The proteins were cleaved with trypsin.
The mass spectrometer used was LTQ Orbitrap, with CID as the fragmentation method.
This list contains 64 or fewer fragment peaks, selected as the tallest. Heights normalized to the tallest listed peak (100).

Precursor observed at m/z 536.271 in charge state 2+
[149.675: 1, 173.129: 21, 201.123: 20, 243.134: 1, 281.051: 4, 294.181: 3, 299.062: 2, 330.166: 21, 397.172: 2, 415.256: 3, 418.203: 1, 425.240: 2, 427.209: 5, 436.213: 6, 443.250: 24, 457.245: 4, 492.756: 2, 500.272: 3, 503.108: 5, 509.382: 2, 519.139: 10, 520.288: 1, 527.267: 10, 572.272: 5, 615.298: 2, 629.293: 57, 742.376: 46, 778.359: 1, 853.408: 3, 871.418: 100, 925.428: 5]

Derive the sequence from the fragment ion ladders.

For the precursor at m/z 536.271 in charge state 2+, the neutral mass is 1070.527 Da.

Here is the y series, read from the C-terminus and starting from water plus a proton (19.018):
y2 294.181: +275.163 = a gap (could be F + K, in either order)
y3 457.245: +163.064 = Y
y4 572.272: +115.027 = D
y5 629.293: +57.021 = G
y6 742.376: +113.083 = L/I
y7 871.418: +129.042 = E
From the last y ion up to MH+: 200.12 = a gap (could be L/I + S, or T + V, in either order)

b series, N-terminal end first, starting from the mass of a proton (1.007):
b2 201.123: +200.116 = a gap (could be L/I + S, or T + V, in either order)
b3 330.166: +129.043 = E
b4 443.250: +113.084 = L/I
b5 500.272: +57.022 = G
b6 615.298: +115.026 = D
b7 778.359: +163.061 = Y
b8 925.428: +147.069 = F
The whole peptide (MH+ - H2O) lies 128.10 above the last b ion, matching K

From these steps alone: [gap 200.116]ELGDYFK. I and L are not distinguished.

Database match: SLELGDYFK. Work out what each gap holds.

200.116 Da is SL, whose residues add up to 200.116.
Total: 1070.528 Da calculated, 1070.527 Da from the precursor.

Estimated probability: 0.99
Fragment assignments:
173.129 a2+
201.123 b2+
243.134 int(LE)
294.181 y2+
330.166 b3+
415.256 a4+
425.240 b4-H2O+
427.209 y7-H2O++
436.213 y7++
443.250 b4+
457.245 y3+
492.756 y8++
500.272 b5+
527.267 precursor-H2O++
572.272 y4+
615.298 b6+
629.293 y5+
742.376 y6+
778.359 b7+
853.408 y7-H2O+
871.418 y7+
925.428 b8+